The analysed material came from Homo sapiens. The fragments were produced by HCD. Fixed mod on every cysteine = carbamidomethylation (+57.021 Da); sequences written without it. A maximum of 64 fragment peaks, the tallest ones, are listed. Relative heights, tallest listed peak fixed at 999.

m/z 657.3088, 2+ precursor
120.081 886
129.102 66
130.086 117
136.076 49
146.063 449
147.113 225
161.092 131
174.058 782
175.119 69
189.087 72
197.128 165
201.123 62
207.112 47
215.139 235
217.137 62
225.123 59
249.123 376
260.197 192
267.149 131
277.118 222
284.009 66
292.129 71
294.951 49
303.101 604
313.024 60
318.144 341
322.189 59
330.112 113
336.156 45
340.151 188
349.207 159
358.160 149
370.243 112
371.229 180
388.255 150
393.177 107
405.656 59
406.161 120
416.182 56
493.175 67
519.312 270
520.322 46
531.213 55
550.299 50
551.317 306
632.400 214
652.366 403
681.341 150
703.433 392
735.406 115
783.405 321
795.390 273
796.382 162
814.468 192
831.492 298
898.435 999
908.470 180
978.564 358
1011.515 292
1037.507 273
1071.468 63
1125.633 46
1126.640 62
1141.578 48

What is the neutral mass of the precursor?
Neutral mass: 1312.603 Da; formula: (m/z − 1.00728) × 2.

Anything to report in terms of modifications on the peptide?
Yes, the peptide bears acetylation on the N-terminus.

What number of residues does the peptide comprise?
10 residues long.

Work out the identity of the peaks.
y1-H2O (129.102), y1-NH3 (130.086), imm(Y) (136.076), a1 (146.063), y1 (147.113), b1 (174.058), y2 (260.197), internal YQ (292.129), b2 (303.101), internal EID-H2O (340.151), internal EID (358.160), y3-H2O (370.243), y3-NH3 (371.229), y3 (388.255), internal TYQ (393.177), b3 (416.182), b4 (531.213), y4 (551.317), y5 (652.366), y6 (783.405), y7 (898.435), y8 (1011.515)

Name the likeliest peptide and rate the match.
[Acetyl]-MEIDMTYQLK (prob. 99%)

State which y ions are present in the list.
y1, y2, y3, y4, y5, y6, y7 and y8.

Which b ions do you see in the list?
b1, b2, b3 and b4.